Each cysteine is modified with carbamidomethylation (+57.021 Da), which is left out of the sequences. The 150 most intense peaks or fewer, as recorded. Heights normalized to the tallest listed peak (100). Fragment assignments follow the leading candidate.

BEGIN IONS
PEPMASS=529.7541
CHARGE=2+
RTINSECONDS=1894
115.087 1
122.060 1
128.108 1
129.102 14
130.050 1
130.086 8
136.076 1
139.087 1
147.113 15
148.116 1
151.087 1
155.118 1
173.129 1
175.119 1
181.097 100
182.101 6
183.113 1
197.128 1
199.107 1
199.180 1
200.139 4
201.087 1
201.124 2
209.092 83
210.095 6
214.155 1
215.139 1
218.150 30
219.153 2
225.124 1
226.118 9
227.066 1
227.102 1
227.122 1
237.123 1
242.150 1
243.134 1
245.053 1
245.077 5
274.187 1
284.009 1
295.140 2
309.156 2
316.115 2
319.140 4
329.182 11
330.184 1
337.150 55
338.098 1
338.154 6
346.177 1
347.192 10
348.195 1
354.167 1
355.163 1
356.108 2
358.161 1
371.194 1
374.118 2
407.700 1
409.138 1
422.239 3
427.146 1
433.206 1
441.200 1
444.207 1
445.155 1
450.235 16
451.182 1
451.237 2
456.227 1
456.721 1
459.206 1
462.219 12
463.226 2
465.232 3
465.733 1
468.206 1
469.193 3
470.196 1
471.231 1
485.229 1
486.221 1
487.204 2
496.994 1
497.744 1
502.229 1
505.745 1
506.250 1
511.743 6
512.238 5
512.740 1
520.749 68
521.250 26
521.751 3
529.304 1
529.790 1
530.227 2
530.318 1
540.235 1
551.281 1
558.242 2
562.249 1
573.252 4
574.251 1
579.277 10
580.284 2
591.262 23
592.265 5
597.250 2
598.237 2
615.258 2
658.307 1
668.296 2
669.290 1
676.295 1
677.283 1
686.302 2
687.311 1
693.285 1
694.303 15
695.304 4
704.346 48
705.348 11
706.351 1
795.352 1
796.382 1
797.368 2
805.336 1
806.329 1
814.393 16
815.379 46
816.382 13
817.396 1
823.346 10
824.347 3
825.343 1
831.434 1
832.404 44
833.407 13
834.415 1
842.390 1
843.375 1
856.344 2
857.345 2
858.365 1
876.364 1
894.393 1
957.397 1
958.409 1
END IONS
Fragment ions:
  147.113 y1 +K
  218.150 y2 +A
  347.192 y3 +E
  462.219 y4 +D
  591.262 y5 +E
  704.346 y6 +L
  832.404 y7 +Q
  465.232 y8++ +P
  130.050 b1 +(ac)-S
  227.102 b2 +P
  355.163 b3 +Q
  129.102 y1-H2O
  130.086 y1-NH3
  200.139 y2-H2O
  201.124 y2-NH3
  329.182 y3-H2O
  444.207 y4-H2O
  573.252 y5-H2O
  814.393 y7-H2O
  815.379 y7-NH3
  407.700 y7-H2O++
  456.227 y8-H2O++
  456.721 y8-NH3++
  209.092 b2-H2O
  337.150 b3-H2O
  450.235 b4-H2O
  579.277 b5-H2O
  694.303 b6-H2O
  823.346 b7-H2O
  199.107 a2
  520.749 parent-H2O++
  201.087 EA internal
  214.155 QL-CO internal
  215.139 LE-CO internal
  225.124 LE-H2O internal
  226.118 PQ internal
  227.066 ED-H2O internal
  242.150 QL internal
  243.134 LE internal
  245.077 ED internal
  316.115 DEA internal
  356.108 EDE-H2O internal
  358.161 LED internal
  371.194 QLE internal
  374.118 EDE internal
  445.155 EDEA internal
  486.221 QLED internal
  487.204 LEDE internal
  148.116 y1 iso1
  210.095 b2-H2O iso1
  219.153 y2 iso1
  227.122 PQ internal iso1
  330.184 y3-H2O iso1
  338.154 b3-H2O iso1
  348.195 y3 iso1
  451.237 b4-H2O iso1
  463.226 y4 iso1
  465.733 y8++ iso1
  521.250 parent-H2O++ iso1
  521.751 parent-H2O++ iso2
  574.251 y5-H2O iso1
  580.284 b5-H2O iso1
  592.265 y5 iso1
  695.304 b6-H2O iso1
  705.348 y6 iso1
  706.351 y6 iso2
  816.382 y7-NH3 iso1
  824.347 b7-H2O iso1
  825.343 b7-H2O iso2
  833.407 y7 iso1
  834.415 y7 iso2
Peptide: (ac)-SPQLEDEAK
Assignment confidence: 99%
Competing matches: none found
PTMs: acetylation on the N-terminus; Chemical formula: C44H71N11O19; Calculated monoisotopic mass: 1057.4928 Da; Matched intensity: 78%; Cleavages seen: 8 of 8; Organism: Homo sapiens; Neutral mass: 1057.494 Da; Order not fixed by the main ion series: none

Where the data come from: The biological material was derived from Homo sapiens. Proteins were cut into peptides with trypsin. These are HCD spectra.